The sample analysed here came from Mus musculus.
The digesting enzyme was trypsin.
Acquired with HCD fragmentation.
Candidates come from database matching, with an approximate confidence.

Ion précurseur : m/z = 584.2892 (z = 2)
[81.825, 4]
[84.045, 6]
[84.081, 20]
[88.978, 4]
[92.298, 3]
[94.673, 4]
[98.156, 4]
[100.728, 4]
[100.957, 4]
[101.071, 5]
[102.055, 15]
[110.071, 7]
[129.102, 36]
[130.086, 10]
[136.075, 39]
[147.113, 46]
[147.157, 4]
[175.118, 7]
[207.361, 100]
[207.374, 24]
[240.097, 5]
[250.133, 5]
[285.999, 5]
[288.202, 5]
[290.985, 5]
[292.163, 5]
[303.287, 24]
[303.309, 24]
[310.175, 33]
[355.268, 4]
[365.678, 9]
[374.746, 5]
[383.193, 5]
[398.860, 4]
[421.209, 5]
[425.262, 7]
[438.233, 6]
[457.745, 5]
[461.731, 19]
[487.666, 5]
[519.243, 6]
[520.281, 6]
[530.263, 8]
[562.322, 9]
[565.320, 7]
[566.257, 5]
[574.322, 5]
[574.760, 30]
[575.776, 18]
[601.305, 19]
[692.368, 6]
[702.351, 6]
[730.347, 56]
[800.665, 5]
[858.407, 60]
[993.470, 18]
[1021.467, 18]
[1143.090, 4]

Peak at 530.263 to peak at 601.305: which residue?
Observed 71.042, residue mass 71.037, matched to alanine (A).

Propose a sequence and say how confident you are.
- RTASNAEQYK (confidence 98%)

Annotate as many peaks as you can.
{"E-H2O immonium": 84.045, "K-NH3 immonium": 84.081, "Q immonium": 101.071, "E immonium": 102.055, "y1-H2O": 129.102, "y1-NH3": 130.086, "Y immonium": 136.075, "y1": 147.113, "y2-H2O": 292.163, "y2": 310.175, "b7²⁺": 365.678, "y3-NH3": 421.209, "y3": 438.233, "b5": 530.263, "precursor-NH3²⁺": 575.776, "b6": 601.305, "a7": 702.351, "b7": 730.347, "b8": 858.407, "y9-H2O": 993.470, "b9": 1021.467}

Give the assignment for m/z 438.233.
What appears at m/z 438.233 is y3, namely the last 3 residues (QYK), charge 1+.